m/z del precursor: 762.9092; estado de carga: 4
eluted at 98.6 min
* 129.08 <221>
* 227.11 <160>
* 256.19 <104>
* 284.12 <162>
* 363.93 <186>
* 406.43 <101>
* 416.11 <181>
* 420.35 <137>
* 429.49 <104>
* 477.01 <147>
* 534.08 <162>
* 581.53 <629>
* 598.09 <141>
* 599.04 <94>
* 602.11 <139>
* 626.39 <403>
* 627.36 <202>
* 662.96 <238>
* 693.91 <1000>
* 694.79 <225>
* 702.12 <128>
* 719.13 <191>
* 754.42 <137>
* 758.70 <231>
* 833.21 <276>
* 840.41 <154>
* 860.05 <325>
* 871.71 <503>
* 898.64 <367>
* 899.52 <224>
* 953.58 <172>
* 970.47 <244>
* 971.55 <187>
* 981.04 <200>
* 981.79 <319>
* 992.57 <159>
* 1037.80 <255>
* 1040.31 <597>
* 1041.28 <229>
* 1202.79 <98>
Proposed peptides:
1. QAMLHYLLPWMNNIELVDLKPLPSGR: very likely
Calculated mass: 3047.6089 Da; Protein's organism: Mus musculus
What each peak is: 416.11 -> y4 | 429.49 -> b7 2+ | 581.53 -> b5 | 598.09 -> y11 2+ | 626.39 -> y6 | 693.91 -> y18 3+ | 719.13 -> y13 2+ | 754.42 -> y7 | 758.70 -> parent-H2O 4+ | 833.21 -> y15 2+ | 840.41 -> b7-NH3 | 898.64 -> y16 2+ | 953.58 -> b8-NH3 | 970.47 -> b8 | 971.55 -> b8 iso1 | 1040.31 -> y18 2+

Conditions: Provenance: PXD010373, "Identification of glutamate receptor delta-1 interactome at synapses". Sample origin: Mus musculus. Proteins were subjected to digestion with trypsin. Acquired on Orbitrap Fusion Lumos with HCD. Fragment tolerance: 0.5 m/z.